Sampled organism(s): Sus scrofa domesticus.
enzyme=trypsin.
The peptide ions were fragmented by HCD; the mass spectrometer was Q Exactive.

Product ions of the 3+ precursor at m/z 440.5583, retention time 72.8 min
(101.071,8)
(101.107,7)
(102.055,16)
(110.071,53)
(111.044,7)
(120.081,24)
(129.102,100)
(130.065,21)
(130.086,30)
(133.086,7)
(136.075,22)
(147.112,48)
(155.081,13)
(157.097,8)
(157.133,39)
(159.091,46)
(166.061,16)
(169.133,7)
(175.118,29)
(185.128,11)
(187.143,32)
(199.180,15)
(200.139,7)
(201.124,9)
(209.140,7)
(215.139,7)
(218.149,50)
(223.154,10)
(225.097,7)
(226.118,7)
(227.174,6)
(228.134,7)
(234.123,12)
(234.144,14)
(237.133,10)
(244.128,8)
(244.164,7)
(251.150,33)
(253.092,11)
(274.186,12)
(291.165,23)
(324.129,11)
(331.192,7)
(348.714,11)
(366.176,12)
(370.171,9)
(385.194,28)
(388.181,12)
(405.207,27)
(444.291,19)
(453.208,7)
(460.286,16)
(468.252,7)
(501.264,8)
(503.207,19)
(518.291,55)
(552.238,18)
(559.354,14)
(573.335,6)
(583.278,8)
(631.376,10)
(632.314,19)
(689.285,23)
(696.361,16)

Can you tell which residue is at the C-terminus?
Residue: lysine (K).

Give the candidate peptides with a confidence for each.
KDGSDWILNGSK
Confidence: 0.99

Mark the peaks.
147.112,y1 +K
234.144,y2 +S
291.165,y3 +G
405.207,y4 +N
518.291,y5 +L
631.376,y6 +I
244.128,b2 +KD
388.181,b4 +GS
503.207,b5 +D
689.285,b6 +W
129.102,y1-H2O
130.086,y1-NH3
501.264,y5-NH3
226.118,b2-H2O
370.171,b4-H2O
101.107,a1
159.091,imm(W)

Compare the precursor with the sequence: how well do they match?
The computed m/z is 440.5579; the error is therefore +1.0 ppm.